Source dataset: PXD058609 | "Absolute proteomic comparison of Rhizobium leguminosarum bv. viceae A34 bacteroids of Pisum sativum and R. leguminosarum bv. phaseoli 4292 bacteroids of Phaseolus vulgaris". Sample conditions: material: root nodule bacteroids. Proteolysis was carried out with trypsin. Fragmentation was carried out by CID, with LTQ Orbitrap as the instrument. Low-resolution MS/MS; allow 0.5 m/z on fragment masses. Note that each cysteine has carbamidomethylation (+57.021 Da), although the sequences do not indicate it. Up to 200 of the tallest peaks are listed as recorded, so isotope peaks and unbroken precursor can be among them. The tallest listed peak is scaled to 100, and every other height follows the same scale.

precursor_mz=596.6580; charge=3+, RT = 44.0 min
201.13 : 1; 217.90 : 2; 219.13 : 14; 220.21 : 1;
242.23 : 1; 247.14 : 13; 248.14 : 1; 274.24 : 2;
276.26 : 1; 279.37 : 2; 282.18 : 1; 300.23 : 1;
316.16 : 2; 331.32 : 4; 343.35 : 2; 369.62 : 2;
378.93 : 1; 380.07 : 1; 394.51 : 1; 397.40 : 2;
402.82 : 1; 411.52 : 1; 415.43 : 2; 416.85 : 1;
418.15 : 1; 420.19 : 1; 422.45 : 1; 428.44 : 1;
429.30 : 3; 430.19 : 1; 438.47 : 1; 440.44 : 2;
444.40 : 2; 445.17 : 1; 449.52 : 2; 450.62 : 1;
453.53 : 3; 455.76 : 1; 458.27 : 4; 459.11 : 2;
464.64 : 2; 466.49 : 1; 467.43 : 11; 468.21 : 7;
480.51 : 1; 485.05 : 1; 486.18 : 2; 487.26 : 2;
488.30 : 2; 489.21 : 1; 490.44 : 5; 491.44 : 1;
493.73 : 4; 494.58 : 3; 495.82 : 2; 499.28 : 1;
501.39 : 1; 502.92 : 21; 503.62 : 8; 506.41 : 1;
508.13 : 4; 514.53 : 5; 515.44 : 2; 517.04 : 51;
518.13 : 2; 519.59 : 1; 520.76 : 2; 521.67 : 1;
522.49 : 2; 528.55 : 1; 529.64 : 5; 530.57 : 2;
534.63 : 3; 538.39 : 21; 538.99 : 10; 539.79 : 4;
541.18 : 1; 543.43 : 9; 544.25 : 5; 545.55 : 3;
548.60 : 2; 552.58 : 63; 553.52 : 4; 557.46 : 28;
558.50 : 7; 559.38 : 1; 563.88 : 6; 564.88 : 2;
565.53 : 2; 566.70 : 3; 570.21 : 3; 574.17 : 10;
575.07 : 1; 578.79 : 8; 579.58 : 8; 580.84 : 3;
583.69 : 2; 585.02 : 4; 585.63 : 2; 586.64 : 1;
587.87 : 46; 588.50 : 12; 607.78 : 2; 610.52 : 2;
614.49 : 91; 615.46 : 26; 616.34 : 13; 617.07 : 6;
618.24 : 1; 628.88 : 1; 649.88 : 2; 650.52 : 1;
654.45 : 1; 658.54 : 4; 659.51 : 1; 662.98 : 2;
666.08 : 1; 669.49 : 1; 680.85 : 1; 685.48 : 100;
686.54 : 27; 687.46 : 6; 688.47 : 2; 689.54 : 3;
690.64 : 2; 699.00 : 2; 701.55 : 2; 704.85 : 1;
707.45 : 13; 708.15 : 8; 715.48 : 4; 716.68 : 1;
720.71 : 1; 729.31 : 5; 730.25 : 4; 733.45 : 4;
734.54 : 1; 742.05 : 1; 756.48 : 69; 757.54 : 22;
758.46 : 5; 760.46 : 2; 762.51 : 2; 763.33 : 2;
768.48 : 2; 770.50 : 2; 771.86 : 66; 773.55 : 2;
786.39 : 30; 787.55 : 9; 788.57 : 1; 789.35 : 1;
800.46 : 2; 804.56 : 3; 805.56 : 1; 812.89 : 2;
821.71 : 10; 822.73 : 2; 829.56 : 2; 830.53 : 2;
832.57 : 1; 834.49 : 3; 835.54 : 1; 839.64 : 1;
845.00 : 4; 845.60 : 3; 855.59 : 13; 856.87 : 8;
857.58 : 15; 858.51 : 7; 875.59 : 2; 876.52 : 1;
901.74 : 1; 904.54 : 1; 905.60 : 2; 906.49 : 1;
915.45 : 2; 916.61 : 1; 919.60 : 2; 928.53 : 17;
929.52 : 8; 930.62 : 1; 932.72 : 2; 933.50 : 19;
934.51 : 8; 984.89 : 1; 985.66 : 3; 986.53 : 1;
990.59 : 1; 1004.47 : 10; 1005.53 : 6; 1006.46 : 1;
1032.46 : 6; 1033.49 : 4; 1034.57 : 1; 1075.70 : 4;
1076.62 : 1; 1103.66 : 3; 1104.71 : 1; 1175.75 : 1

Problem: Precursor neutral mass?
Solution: 1786.952 Da, calculated as (m/z − 1.00728) × 3.

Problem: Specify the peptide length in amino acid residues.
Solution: The peptide has 17 residues.

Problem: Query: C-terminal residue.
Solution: It is lysine (K).

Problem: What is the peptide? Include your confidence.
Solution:
#1 VFKDKDAEVAAGPEIAK: 99%

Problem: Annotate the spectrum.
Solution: [(219.13, "a2"), (247.14, "b2"), (331.32, "y3"), (467.43, "b8²⁺"), (490.44, "b4"), (491.44, "b4 M+1"), (517.04, "b9²⁺"), (543.43, "b10-H2O²⁺"), (552.58, "b10²⁺"), (557.46, "y5"), (558.50, "y5 M+1"), (578.79, "b11-H2O²⁺"), (587.87, "b11²⁺"), (614.49, "y6"), (615.46, "y6 M+1"), (685.48, "y7"), (686.54, "y7 M+1"), (707.45, "y14²⁺"), (715.48, "b6-H2O"), (716.68, "b6-H2O M+1"), (733.45, "b6"), (734.54, "b6 M+1"), (756.48, "y8"), (757.54, "y8 M+1"), (771.86, "y15²⁺"), (786.39, "b15²⁺ or b7-H2O"), (804.56, "b7"), (805.56, "b7 M+1"), (821.71, "b16²⁺"), (845.00, "y16²⁺"), (855.59, "y9"), (933.50, "b8"), (934.51, "b8 M+1"), (1103.66, "b10"), (1104.71, "b10 M+1")]

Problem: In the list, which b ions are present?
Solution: b2, b4, b6, b7, b8, b9, b10, b11 and b16.